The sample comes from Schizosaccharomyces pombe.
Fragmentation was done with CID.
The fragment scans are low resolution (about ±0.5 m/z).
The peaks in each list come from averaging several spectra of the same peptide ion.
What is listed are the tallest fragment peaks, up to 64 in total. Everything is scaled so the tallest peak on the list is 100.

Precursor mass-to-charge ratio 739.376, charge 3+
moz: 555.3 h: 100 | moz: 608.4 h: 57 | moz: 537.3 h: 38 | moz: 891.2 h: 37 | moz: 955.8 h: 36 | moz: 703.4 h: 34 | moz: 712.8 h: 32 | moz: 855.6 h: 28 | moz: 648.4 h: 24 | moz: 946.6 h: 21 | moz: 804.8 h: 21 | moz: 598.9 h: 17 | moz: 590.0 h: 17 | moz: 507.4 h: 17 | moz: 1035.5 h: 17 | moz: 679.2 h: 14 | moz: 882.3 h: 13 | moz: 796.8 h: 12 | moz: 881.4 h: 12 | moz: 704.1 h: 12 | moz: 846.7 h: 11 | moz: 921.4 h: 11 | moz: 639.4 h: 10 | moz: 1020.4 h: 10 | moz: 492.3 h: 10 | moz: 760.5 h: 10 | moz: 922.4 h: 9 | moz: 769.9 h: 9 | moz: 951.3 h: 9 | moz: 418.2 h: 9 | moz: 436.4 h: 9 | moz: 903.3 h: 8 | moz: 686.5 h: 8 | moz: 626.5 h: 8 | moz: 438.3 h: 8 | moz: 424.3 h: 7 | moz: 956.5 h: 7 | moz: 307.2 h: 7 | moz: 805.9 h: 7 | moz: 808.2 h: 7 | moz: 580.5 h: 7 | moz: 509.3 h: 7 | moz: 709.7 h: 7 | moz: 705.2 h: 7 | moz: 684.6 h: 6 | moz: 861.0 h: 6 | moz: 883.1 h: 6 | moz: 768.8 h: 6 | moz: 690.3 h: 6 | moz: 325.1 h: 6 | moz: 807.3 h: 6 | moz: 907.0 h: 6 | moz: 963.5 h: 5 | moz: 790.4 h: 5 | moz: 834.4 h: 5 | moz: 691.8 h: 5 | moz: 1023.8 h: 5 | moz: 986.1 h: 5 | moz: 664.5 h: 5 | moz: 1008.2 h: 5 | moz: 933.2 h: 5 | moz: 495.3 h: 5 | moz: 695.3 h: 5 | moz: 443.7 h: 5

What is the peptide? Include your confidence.
VAASRPDVWTLVNQATAEC[Carbamidomethyl]K (prob. 99%)

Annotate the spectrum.
307.2 -> y2, 436.4 -> y3, 507.4 -> y4, 608.4 -> y5, 679.2 -> y6, 807.3 -> y7, 921.4 -> y8, 1020.4 -> y9, 1023.8 -> y18^2+, 598.9 -> b11^2+, 648.4 -> b12^2+, 769.9 -> b14^2+, 804.8 -> b15^2+, 855.6 -> b16^2+, 891.2 -> b17^2+, 955.8 -> b18^2+, 1035.5 -> b19^2+, 418.2 -> y3-H2O, 790.4 -> y7-NH3, 590.0 -> b11-H2O^2+, 639.4 -> b12-H2O^2+, 846.7 -> b16-H2O^2+, 882.3 -> b17-H2O^2+, 946.6 -> b18-H2O^2+, 760.5 -> y13^2+ or b14-H2O^2+

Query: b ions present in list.
b11, b12, b14, b15, b16, b17, b18 and b19.

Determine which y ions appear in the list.
y2, y3, y4, y5, y6, y7, y8, y9 and y18.

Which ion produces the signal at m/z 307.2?
m/z 307.2, ion y2, the last 2 residues (CK), charge 1+.

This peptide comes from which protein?
Uncharacterized aminotransferase C6B12.04c (SPAC6B12.04c, O14209), residues 12 to 31.